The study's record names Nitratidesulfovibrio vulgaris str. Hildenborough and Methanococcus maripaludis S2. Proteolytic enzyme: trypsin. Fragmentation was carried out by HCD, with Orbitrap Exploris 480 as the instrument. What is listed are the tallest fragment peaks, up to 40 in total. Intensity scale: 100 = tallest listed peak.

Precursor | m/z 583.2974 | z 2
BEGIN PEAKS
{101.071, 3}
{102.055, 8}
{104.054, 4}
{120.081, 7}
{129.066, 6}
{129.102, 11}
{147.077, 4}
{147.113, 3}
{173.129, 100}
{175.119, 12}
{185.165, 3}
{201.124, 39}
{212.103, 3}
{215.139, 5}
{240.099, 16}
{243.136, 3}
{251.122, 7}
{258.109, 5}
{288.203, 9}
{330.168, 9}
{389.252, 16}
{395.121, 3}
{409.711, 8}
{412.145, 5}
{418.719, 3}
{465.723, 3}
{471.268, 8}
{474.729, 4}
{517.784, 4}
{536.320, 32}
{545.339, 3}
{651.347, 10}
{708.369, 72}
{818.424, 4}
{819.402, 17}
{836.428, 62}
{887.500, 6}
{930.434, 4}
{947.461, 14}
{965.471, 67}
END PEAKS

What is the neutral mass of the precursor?
Neutral mass = 2 × (m/z − 1.00728) = 1164.580 Da.

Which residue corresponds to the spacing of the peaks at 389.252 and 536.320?
Difference 147.068, in line with phenylalanine (F) (residue mass 147.068).

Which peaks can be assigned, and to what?
175.12 = y1+, 288.20 = y2+, 389.25 = y3+, 536.32 = y4+, 651.35 = y5+, 708.37 = y6+, 836.43 = y7+, 418.72 = y7++, 965.47 = y8+, 201.12 = b2+, 330.17 = b3+, 818.42 = y7-H2O+, 819.40 = y7-NH3+, 409.71 = y7-H2O++, 947.46 = y8-H2O+, 474.73 = y8-NH3++, 173.13 = a2+, 215.14 = TI internal, 240.10 = EQ-H2O internal, 243.14 = LE internal, 258.11 = EQ internal, 101.07 = imm Q, 102.06 = imm E, 120.08 = imm F

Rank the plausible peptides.
SLEQGDFTIR (0.99)